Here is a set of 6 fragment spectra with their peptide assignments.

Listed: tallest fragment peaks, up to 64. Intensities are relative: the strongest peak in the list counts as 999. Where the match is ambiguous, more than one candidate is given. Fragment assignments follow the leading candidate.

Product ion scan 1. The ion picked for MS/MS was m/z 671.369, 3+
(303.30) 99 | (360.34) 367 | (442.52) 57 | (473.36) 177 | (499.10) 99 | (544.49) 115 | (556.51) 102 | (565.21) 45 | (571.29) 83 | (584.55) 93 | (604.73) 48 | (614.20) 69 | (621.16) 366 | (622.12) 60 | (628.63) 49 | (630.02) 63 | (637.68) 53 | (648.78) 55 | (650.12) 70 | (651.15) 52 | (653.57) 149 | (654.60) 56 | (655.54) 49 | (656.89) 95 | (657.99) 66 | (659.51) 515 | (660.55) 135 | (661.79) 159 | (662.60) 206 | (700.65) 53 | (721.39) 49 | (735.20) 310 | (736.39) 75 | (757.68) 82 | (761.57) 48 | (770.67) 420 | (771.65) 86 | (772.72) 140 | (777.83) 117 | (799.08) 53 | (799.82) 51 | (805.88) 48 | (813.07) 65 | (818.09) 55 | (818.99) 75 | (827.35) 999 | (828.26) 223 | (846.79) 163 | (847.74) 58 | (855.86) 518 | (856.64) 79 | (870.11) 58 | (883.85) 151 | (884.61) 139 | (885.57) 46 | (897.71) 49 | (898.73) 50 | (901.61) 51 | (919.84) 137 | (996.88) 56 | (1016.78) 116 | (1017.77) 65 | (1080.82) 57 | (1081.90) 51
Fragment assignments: 303.30 [y3], 360.34 [y4], 473.36 [y5], 544.49 [y6], 659.51 [y7], 772.72 [y8], 901.61 [y9], 1016.78 [y10], 996.88 [b9], 499.10 [b9 2+], 621.16 [b11 2+], 735.20 [b13 2+], 770.67 [b14 2+], 827.35 [b15 2+], 855.86 [b16 2+], 919.84 [b18 2+], 846.79 [b16-H2O 2+], 556.51 [b10 2+ or y11-H2O 2+], 660.55 [y7 isotope], 1017.77 [y10 isotope]
ID: VNRPAVVFIDEIDALGGAR
Probability: 99%
Elemental formula: C89H146N26O27
Observed mass: 2011.085 Da

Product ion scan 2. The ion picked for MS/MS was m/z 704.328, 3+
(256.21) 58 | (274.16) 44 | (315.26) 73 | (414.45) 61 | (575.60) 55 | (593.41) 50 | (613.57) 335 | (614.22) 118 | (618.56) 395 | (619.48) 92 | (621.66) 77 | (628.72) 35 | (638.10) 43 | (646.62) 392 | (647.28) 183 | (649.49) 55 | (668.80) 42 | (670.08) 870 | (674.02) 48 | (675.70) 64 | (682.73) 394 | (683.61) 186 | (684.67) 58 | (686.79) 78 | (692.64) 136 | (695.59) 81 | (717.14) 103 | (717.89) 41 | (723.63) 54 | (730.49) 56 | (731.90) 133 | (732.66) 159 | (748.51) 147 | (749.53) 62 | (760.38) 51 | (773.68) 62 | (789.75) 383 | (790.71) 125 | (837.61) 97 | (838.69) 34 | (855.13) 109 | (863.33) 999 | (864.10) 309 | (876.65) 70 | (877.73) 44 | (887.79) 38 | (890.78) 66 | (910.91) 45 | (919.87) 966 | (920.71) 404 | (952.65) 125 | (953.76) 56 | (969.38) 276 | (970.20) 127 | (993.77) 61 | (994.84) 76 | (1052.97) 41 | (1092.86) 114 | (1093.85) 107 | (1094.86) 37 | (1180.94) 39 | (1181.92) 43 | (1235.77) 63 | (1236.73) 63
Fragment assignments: 593.41 [y5], 837.61 [y7], 952.65 [y8], 618.56 [y10 2+], 682.73 [y11 2+], 731.90 [y12 2+], 789.75 [y13 2+], 863.33 [y14 2+], 919.87 [y15 2+], 613.57 [y15 3+], 969.38 [y16 2+], 646.62 [y16 3+], 274.16 [b3], 748.51 [b7], 876.65 [b8], 638.10 [b11 2+], 695.59 [b12 2+], 256.21 [b3-H2O], 749.53 [b7 isotope], 838.69 [y7 isotope], 877.73 [b8 isotope], 953.76 [y8 isotope]
ID: SSVLM(+15.99)DVKPWDDETDMVK
Probability: 99%
Elemental formula: C90H143N21O33S2
Observed mass: 2109.962 Da

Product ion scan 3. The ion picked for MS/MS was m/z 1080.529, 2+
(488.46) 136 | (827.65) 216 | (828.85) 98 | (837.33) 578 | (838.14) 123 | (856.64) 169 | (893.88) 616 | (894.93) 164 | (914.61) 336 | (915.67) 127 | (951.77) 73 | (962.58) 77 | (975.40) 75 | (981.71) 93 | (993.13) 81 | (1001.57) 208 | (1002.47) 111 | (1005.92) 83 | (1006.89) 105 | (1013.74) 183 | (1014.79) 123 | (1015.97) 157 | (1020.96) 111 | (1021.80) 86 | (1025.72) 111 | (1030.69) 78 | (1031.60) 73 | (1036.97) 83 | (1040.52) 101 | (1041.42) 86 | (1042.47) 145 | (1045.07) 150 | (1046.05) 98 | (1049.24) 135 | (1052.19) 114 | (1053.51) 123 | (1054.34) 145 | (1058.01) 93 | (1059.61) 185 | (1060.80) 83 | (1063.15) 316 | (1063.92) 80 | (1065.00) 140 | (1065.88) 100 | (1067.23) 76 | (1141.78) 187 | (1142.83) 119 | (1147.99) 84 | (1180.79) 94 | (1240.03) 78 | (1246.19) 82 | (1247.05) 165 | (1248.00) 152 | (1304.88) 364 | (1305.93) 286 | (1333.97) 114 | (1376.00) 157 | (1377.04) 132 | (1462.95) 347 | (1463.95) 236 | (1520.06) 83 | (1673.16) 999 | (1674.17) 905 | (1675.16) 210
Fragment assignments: 827.65 [y7], 914.61 [y8], 1013.74 [y9], 1141.78 [y10], 1304.88 [y11], 1376.00 [y12], 1462.95 [y13], 1673.16 [y15], 837.33 [y15 2+], 893.88 [y16 2+], 488.46 [b5], 856.64 [b9], 1333.97 [b13], 1520.06 [b15], 915.67 [y8 isotope], 1014.79 [y9 isotope], 1142.83 [y10 isotope], 1305.93 [y11 isotope], 1377.04 [y12 isotope], 1463.95 [y13 isotope], 1674.17 [y15 isotope]
ID: DTSALPISAYQVSGEYSMIK
Probability: 99%
Elemental formula: C95H150N22O33S
Observed mass: 2159.043 Da

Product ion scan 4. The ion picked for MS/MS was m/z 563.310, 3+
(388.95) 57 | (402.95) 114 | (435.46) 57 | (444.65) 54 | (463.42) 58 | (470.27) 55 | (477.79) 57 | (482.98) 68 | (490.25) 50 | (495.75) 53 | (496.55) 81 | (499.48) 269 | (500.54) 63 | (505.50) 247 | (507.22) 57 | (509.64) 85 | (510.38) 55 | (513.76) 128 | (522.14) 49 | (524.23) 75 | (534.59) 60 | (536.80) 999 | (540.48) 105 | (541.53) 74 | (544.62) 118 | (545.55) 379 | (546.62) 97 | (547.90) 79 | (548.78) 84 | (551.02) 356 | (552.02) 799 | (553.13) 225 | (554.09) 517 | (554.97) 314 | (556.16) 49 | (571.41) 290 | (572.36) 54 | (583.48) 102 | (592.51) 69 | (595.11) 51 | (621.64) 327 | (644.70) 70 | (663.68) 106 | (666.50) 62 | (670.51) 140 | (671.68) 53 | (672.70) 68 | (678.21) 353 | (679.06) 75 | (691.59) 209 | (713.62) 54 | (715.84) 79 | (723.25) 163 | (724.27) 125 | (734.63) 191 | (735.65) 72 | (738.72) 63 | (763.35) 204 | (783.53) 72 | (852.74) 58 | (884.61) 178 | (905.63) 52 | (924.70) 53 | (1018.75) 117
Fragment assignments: 571.41 [y6], 670.51 [y7], 783.53 [y8], 621.64 [y12 2+], 678.21 [y13 2+], 734.63 [y14 2+], 763.35 [y15 2+], 905.63 [b8], 1018.75 [b9], 592.51 [b5-H2O], 572.36 [y6 isotope], 671.68 [y7 isotope]
ID: YGLIYHASLVGQAPAK
Probability: 99%
Elemental formula: C79H122N20O21
Observed mass: 1686.908 Da

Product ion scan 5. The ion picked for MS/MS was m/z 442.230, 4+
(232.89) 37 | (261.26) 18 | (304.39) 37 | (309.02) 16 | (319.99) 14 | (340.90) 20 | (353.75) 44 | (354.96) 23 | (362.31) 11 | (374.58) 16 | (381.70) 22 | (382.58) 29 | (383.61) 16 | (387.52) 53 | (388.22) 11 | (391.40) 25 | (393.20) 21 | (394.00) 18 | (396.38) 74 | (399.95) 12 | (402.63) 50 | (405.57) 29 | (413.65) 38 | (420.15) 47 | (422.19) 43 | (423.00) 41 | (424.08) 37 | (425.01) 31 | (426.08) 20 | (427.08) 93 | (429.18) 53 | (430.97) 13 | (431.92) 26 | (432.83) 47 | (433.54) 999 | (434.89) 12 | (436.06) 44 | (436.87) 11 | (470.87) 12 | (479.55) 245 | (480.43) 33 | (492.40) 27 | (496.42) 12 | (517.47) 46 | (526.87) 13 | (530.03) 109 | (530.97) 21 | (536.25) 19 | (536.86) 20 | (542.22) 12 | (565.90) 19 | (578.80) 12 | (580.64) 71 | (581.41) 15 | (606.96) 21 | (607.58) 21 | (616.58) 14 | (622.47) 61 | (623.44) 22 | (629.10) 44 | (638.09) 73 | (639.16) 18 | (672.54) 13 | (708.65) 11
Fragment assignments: 479.55 [y8 2+], 530.03 [y9 2+], 393.20 [b4], 492.40 [b5]
ID: AAHLVDTTNQVGHFQK
Probability: 99%
Elemental formula: C77H120N24O24
Observed mass: 1764.891 Da

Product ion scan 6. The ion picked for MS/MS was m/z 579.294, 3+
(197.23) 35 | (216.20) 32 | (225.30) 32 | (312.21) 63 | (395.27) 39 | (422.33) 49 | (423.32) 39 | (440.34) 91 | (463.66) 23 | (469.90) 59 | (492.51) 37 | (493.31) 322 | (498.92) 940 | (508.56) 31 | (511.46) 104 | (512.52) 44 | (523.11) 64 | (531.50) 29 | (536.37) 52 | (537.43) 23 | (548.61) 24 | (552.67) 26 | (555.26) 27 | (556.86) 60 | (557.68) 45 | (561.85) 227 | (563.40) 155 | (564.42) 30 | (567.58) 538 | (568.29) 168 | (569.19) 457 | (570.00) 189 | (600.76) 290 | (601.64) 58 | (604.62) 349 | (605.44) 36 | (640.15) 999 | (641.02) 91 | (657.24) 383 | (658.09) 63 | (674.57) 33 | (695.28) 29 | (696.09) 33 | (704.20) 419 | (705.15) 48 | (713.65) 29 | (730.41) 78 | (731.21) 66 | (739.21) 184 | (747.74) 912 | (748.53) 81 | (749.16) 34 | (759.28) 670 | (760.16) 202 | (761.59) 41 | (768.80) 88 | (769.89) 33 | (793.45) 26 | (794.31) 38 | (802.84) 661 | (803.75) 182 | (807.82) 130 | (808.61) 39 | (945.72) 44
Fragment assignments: 604.62 [y10 2+], 640.15 [y11 2+], 704.20 [y12 2+], 747.74 [y13 2+], 498.92 [y13 3+], 312.21 [b3-H2O], 440.34 [b4-H2O]
ID: EISQAYEVLSDPEKK
Probability: 90%
Elemental formula: C76H122N18O28
Observed mass: 1734.860 Da

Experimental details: The specimen is from Selaginella moellendorffii. The proteins had been digested by trypsin. MS used: Orbitrap Fusion Lumos. Fragment m/z values are accurate only to about 0.5.